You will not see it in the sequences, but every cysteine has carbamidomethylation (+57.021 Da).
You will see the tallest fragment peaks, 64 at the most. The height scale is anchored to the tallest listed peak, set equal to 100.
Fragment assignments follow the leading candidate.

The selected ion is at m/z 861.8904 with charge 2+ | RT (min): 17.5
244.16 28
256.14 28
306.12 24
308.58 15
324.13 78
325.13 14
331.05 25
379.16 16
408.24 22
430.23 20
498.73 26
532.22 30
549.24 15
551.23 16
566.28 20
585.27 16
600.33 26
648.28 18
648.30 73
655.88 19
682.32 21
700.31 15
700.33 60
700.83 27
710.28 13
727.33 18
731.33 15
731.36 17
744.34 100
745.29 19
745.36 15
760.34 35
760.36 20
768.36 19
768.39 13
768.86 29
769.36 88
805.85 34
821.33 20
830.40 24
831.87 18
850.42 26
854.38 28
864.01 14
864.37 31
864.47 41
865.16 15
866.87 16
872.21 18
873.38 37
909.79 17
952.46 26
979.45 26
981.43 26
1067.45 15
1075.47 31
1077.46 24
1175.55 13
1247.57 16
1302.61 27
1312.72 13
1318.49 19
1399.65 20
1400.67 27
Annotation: 430.23 y3 | 744.34 y6 | 873.38 y7 | 1075.47 y9 | 1302.61 y11 | 1399.65 y12 | 700.33 y12++ | 768.86 y13++ | 324.13 b3 | 549.24 b5 | 648.30 b6 | 850.42 b8 | 979.45 b9 | 727.33 y6-NH3 | 760.36 y13-NH3++ | 306.12 b3-H2O | 532.22 b5-NH3 | 731.36 b7-H2O | 1400.67 y12 isotope
First choice: GEHPQVTTEPCGPWK
Estimated confidence: 99%
Formula: C75H111N21O24S
Intensity explained: 41%
Backbone bonds with an ion: 8 of 14
Observed mass: 1721.766 Da
Stretches of unproven order: G1-E2, P10-G12, P13-K15

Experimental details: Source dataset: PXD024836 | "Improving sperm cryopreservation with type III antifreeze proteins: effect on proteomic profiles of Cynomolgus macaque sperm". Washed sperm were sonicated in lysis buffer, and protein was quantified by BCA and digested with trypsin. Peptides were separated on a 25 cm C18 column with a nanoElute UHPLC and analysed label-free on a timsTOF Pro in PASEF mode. The sample: organism: Macaca fascicularis; material: sperm. Enzyme: trypsin. Instrument: timsTOF Pro.